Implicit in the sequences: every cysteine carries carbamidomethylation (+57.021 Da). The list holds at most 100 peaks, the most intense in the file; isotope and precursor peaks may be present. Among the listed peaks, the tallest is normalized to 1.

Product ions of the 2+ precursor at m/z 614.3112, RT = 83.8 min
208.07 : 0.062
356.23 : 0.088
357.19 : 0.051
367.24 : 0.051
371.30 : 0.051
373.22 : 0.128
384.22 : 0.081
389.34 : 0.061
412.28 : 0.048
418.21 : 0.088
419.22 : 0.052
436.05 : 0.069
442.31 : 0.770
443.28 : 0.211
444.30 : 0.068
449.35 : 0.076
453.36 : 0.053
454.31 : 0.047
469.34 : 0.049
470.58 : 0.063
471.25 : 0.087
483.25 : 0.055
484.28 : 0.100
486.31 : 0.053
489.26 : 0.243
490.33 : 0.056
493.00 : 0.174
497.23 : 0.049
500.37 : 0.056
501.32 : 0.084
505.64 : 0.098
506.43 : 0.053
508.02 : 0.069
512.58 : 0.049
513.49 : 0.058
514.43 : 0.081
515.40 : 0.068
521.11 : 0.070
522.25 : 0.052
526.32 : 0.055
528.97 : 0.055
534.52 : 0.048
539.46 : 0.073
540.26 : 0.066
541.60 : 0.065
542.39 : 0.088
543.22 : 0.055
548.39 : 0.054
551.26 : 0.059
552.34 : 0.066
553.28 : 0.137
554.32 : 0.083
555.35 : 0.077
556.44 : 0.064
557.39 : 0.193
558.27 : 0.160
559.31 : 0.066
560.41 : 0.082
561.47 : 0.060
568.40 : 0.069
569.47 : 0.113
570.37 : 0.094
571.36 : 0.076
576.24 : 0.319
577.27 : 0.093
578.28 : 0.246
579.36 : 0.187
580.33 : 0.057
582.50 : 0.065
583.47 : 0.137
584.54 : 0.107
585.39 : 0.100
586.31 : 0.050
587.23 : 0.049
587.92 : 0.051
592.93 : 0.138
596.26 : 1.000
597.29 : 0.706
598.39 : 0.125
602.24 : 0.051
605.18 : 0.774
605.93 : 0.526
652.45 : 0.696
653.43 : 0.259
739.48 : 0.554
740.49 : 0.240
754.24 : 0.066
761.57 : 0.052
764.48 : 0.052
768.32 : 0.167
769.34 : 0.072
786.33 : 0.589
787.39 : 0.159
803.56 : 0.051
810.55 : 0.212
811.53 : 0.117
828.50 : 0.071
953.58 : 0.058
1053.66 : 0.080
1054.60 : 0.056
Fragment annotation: 442.31 = y(4) | 555.35 = y(5) +L | 652.45 = y(6) +P | 739.48 = y(7) +S | 810.55 = y(8) +A | 557.39 = y(10)^2+ +E(me)C | 418.21 = b(4) | 489.26 = b(5) +A | 576.24 = b(6) +S | 786.33 = b(8) +PL | 1053.66 = b(11) +PGL | 953.58 = y(9)-NH3 | 471.25 = b(5)-H2O | 768.32 = b(8)-H2O | 605.18 = prec-H2O^2+ | 443.28 = y(4) M+1 | 490.33 = b(5) M+1 | 577.27 = b(6) M+1 | 653.43 = y(6) M+1 | 740.49 = y(7) M+1 | 769.34 = b(8)-H2O M+1 | 787.39 = b(8) M+1 | 811.53 = y(8) M+1 | 1054.60 = b(11) M+1
Candidate: GGE(me)CASPLPGLR, fairly high
Modified residues: methylation on E3
Calculated mass: 1226.6078 Da
Mass error: +0.1 ppm
Explained intensity: 44%
Bonds covered: 7 of 11
From protein: Latent-transforming growth factor beta-binding protein 4 (LTBP4, Q8N2S1)
Protein positions: 295-306
Species: Homo sapiens
Neutral mass: 1226.608 Da
Residues the ladder does not order: E3-C4, P9-L11

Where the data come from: Species: Homo sapiens. Recorded for this sample: material: carotid atherosclerotic plaque tissue; clinical group: carotid atherosclerosis; method: SDS-PAGE in-gel tryptic digest, label-free LC-MS/MS; fraction: gel band 3. The digesting enzyme was trypsin. Fragmentation mode: CID. Low-resolution MS/MS; allow 0.5 m/z on fragment masses.